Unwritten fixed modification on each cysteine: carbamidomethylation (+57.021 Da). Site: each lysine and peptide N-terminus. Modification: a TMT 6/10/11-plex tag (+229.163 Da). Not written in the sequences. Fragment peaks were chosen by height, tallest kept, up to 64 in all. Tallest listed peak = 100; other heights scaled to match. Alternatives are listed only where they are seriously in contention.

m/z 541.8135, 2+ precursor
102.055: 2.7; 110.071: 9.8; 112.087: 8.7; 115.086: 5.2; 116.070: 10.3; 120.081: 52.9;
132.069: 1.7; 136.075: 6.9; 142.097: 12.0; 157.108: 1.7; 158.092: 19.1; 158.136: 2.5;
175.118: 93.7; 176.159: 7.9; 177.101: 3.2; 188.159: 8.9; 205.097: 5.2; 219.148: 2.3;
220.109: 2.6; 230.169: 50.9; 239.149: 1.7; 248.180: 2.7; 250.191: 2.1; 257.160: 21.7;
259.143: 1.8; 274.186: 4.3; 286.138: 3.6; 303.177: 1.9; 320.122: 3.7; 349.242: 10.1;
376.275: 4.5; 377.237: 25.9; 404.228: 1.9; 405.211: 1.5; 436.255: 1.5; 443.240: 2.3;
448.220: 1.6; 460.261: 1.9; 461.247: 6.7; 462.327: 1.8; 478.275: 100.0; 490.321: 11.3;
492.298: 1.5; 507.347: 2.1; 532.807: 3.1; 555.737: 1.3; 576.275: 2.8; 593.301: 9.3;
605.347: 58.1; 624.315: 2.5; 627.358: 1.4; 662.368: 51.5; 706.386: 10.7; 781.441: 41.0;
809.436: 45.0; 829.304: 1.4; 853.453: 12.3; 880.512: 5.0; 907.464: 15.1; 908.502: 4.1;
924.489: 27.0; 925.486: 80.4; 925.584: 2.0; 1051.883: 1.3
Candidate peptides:
1. FLDGFVR [confident]
Chemical formula: C49[13C]4H80N11[15N]O12 | Precursor error: +0.1 ppm | Matched intensity: 73% | Bond coverage: 6 of 6 | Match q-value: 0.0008 | From protein: Ras-GEF domain-containing protein (NEMVEDRAFT_v1g214314, A7SLX0) | Organism: Nematostella vectensis | Measured neutral mass: 1081.612 Da | Order not shown by the fragments: none
What each peak is:
175.12 y1+
274.19 y2+
478.28 y4+
593.30 y5+
706.39 y6+
377.24 b1+
490.32 b2+
605.35 b3+
662.37 b4+
809.44 b5+
908.50 b6+
157.11 y1-H2O+
158.09 y1-NH3+
257.16 y2-NH3+
404.23 y3-NH3+
461.25 y4-NH3+
576.28 y5-NH3+
349.24 a1+
462.33 a2+
781.44 a5+
880.51 a6+
532.81 parent-H2O++
177.10 GF-CO internal
205.10 GF internal
286.14 LDG internal
320.12 DGF internal
112.09 imm R-NH3
120.08 imm F
230.17 cleaved tag

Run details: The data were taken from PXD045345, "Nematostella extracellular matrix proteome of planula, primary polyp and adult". Biological source: Nematostella vectensis. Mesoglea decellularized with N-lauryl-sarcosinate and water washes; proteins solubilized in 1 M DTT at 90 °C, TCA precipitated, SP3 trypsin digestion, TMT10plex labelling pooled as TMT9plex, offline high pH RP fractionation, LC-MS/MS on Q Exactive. Sample conditions: material: decellularized mesoglea (extracellular matrix). The peptides come from proteins digested with trypsin. Measured on Q Exactive.